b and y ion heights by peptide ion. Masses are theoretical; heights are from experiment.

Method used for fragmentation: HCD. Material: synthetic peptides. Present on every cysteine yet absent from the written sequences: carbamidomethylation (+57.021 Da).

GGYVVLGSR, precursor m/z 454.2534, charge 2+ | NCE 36
115.0502 [2] "b2" | 175.1190 [19] "y1" |
262.1510 [4] "y2" | 266.1661 [1] "y5(2+)" |
278.1135 [49] "b3" | 319.1725 [35] "y3" |
377.1819 [10] "b4" | 432.2565 [65] "y4" |
476.2504 [1] "b5" | 531.3250 [100] "y5" |
630.3933 [41] "y6" | 793.4567 [2] "y7"

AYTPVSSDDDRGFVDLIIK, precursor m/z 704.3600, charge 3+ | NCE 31
147.1128 [35] "y1" | 235.1077 [76] "b2" |
260.1969 [44] "y2" | 336.1554 [27] "b3" |
373.2809 [6] "y3" | 486.3650 [22] "y4" |
530.8293 [4] "y9(2+)" | 588.3428 [28] "y10(2+)" |
601.3920 [3] "y5" | 604.2650 [3] "b11(2+)" |
746.8857 [13] "y13(2+)" | 790.4017 [90] "y14(2+)" |
839.9360 [38] "y15(2+)" | 888.4623 [100] "y16(2+)" |
904.5502 [1] "y8" | 938.9862 [23] "y17(2+)" |
1060.6514 [2] "y9" | 1175.6783 [1] "y10" |
1207.5226 [7] "b11" | 1579.7963 [2] "y14"

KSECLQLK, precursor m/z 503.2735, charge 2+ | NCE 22
147.1128 [40] "y1" | 260.1969 [16] "y2" |
661.3702 [9] "y5" | 746.3502 [15] "b6" |
790.4128 [19] "y6" | 859.4342 [29] "b7" |
877.4448 [100] "y7"

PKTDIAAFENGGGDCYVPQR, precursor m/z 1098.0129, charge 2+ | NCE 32
175.1190 [14] "y1" | 226.1550 [36] "b2" |
327.2027 [9] "b3" | 400.2303 [100] "y3" |
442.2296 [28] "b4" | 499.2987 [9] "y4" |
555.3137 [32] "b5" | 626.3508 [32] "b6" |
697.3879 [37] "b7" | 822.3927 [40] "y6" |
844.4564 [27] "b8" | 973.4989 [19] "b9" |
1049.4866 [6] "y19(2+)" | 1051.4625 [9] "y9" |
1108.4840 [51] "y10" | 1222.5270 [22] "y11" |
1351.5696 [27] "y12" | 1498.6379 [35] "y13" |
1569.6750 [27] "y14" | 1640.7122 [34] "y15" |
1753.7963 [7] "y16" | 1795.7955 [5] "b17" |
1969.8708 [7] "y18"

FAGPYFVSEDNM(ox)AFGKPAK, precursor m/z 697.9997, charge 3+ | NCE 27
147.1128 [20] "y1" | 219.1128 [43] "b2" |
276.1343 [16] "b3" | 315.2027 [33] "y3" |
490.2551 [11] "y9(2+)" | 500.3191 [14] "y5" |
547.7686 [8] "y10(2+)" | 647.3875 [18] "y6" |
655.8059 [36] "y12(2+)" | 705.3401 [41] "y13(2+)" |
718.4246 [16] "y7" | 778.8743 [46] "y14(2+)" |
860.4060 [20] "y15(2+)" | 908.9324 [23] "y16(2+)" |
937.4431 [100] "y17(2+)" | 972.9617 [28] "y18(2+)" |
973.4431 [38] "b18(2+)" | 1310.6045 [12] "y12"

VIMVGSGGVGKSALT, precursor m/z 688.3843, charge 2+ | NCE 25
120.0655 [13] "y1" | 213.1598 [91] "b2" |
233.1496 [38] "y2" | 304.1867 [2] "y3" |
344.2002 [89] "b3" | 391.2187 [2] "y4" |
443.2686 [32] "b4" | 467.2536 [1] "y11(2+)" |
493.2786 [5] "b11(2+)" | 500.2901 [10] "b5" |
516.7878 [8] "y12(2+)" | 519.3137 [7] "y5" |
536.7946 [20] "b12(2+)" | 572.3132 [26] "b13(2+)" |
576.3351 [33] "y6" | 582.3081 [37] "y13(2+)" |
587.3221 [7] "b6" | 628.8552 [25] "b14(2+)" |
638.8501 [3] "y14(2+)" | 644.3436 [7] "b7" |
675.4036 [6] "y7" | 701.3651 [15] "b8" |
732.4250 [15] "y8" | 789.4465 [25] "y9" |
800.4335 [14] "b9" | 857.4550 [4] "b10" |
876.4785 [23] "y10" | 933.5000 [100] "y11" |
985.5499 [4] "b11" | 1032.5684 [43] "y12" |
1072.5819 [7] "b12" | 1143.6190 [63] "b13" |
1163.6089 [38] "y13" | 1256.7031 [6] "b14"

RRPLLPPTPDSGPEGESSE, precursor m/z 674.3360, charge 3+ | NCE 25
148.0604 [26] "y1" | 235.0925 [38] "y2" |
262.1768 [1] "b4(2+)" | 318.7188 [18] "b5(2+)" |
322.1245 [17] "y3" | 367.2452 [3] "b6(2+)" |
415.7716 [1] "b7(2+)" | 451.1671 [2] "y4" |
466.2954 [26] "b8(2+)" | 508.1885 [4] "y5" |
523.3463 [1] "b4" | 572.3353 [20] "b10(2+)" |
615.8513 [6] "b11(2+)" | 644.3621 [24] "b12(2+)" |
692.8884 [2] "b13(2+)" | 734.2839 [3] "y7" |
757.4097 [61] "b14(2+)" | 785.9205 [26] "b15(2+)" |
791.3054 [2] "y8" | 850.4418 [100] "b16(2+)" |
893.9578 [58] "b17(2+)" | 937.4738 [30] "b18(2+)" |
1090.4171 [6] "y11" | 1288.5176 [1] "y13" |
1385.5703 [5] "y14"

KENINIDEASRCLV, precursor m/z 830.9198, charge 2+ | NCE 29
231.1703 [3] "y2" | 258.1448 [23] "b2" |
372.1878 [22] "b3" | 391.2010 [5] "y3" |
485.2718 [39] "b4" | 547.3021 [12] "y4" |
599.3148 [12] "b5" | 634.3341 [28] "y5" |
635.8229 [11] "b11(2+)" | 702.3510 [4] "y12(2+)" |
705.3712 [35] "y6" | 712.3988 [23] "b6" |
715.8383 [21] "b12(2+)" | 766.8723 [3] "y13(2+)" |
772.3803 [46] "b13(2+)" | 827.4258 [29] "b7" |
834.4138 [69] "y7" | 949.4407 [100] "y8" |
956.4683 [9] "b8" | 1027.5055 [5] "b9" |
1062.5248 [47] "y9" | 1176.5677 [92] "y10" |
1289.6519 [18] "y11" | 1403.6947 [16] "y12" |
1532.7373 [4] "y13"

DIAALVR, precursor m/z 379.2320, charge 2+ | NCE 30
175.1190 [13] "y1" | 229.1183 [20] "b2" |
274.1874 [5] "y2" | 387.2714 [10] "y3" |
458.3085 [20] "y4" | 529.3456 [100] "y5"

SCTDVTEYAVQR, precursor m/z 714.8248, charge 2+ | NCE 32
175.1190 [10] "y1" | 248.0699 [44] "b2" |
303.1775 [12] "y2" | 349.1176 [6] "b3" |
402.2459 [11] "y3" | 433.7220 [1] "y7(2+)" |
464.1446 [22] "b4" | 473.2831 [18] "y4" |
563.2130 [4] "b5" | 636.3464 [34] "y5" |
664.2607 [1] "b6" | 765.3890 [29] "y6" |
793.3033 [1] "b7" | 866.4366 [100] "y7" |
965.5051 [30] "y8" | 1080.5320 [32] "y9" |
1181.5797 [51] "y10"